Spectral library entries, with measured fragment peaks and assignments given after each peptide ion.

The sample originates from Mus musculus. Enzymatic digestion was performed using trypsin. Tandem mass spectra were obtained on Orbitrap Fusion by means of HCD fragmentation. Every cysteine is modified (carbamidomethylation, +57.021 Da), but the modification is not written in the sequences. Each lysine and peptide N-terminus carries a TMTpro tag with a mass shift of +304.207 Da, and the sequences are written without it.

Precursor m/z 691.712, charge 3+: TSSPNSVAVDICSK
171.113 132 int(VA)
173.494 175
173.503 305
201.124 103
212.103 186 int(PN)
230.171 87
281.125 325 int(SPN-18)
286.141 145 int(AVD)
299.136 81 int(SPN)
305.216 142 intact tag
349.695 89 y3(2+)
353.184 96
396.216 136
406.264 83 b1
425.734 83
430.727 773
439.733 657
451.322 484 y1
466.266 76
480.262 526
489.267 170
493.297 100 b2
510.788 72
524.786 92
538.355 696 y2
562.318 242 b3-18
580.329 999 b3
698.386 926 y3
791.424 170 b5
811.469 223 y4
850.460 72 a6
860.447 679 b6-18
878.458 558 b6
926.497 372 y5
949.529 90 a7
959.518 72 b7-18
977.524 130 b7
1025.569 125 y6
1048.563 277 b8
1262.657 90 b10
Confidence: secure

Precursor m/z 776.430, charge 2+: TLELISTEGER
110.071 149
136.076 126
149.543 181
149.552 254
149.563 535
149.573 343
149.583 217
173.498 130
175.119 560 y1
230.171 220
233.181 130
305.215 266 intact tag
361.184 475 y3
378.224 162
406.263 180 b1
450.250 120
451.323 253
519.347 116 b2
648.392 399 b3
678.308 174 y6
754.424 152
761.476 418 b4
791.389 129 y7
874.561 281 b5
904.476 231 y8
947.506 122
1033.522 196 y9
1048.558 334
1146.601 236 y10
1191.688 118 b8
1195.624 215
1247.657 162
1322.690 132
1353.700 203
1373.703 207
1389.718 539
1390.719 999
1393.728 543
1394.728 623
1396.736 854
Confidence: secure

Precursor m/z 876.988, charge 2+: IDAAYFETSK
120.081 131 Imm-F
136.076 112 Imm-Y
157.097 112
173.501 999
175.120 151
216.098 111
230.059 164
230.171 185
244.094 327
258.055 115
275.082 179
305.217 300 intact tag
388.290 165
390.304 144 a1
407.209 129
418.299 130 b1
451.322 590 y1
477.005 117
503.743 339
525.286 116
533.328 214 b2
538.353 108 y2
548.302 111
580.366 173
639.405 128 y3
675.401 261 b4
706.374 130
789.444 136
820.413 125
838.464 191 b5
840.480 502
915.519 110 y5
949.459 309
1005.593 110
1006.479 600
1234.590 280
1250.606 120
1364.640 150
1591.828 118
1593.836 116
Confidence: secure

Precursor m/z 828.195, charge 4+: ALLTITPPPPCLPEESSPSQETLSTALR
173.495 494
173.505 372
175.119 216 y1
227.103 285 int(PE)
343.233 248
356.147 249 int(PEE)
376.253 293 b1
394.242 137
440.234 175
451.322 670
462.783 144
468.229 173 int(PPCL)
475.794 176
489.338 598 b2
537.285 138
544.333 131
547.322 294 y5
564.408 231
602.422 669 b3
662.335 345 int(PPPPCL)
685.460 545 b4-18
703.470 999 b4
743.461 228
761.452 340 y7
785.991 195
798.543 257 b5-18
816.555 234 b5
873.583 131
888.432 129
890.497 249 y8
899.593 321 b6-18
917.602 671 b6
953.532 134
1100.036 244 y20(2+)
1105.587 240 y10
1148.563 159 y21(2+)
1192.536 155
1202.642 615 y11
1289.679 138 y12
1732.839 149
Confidence: secure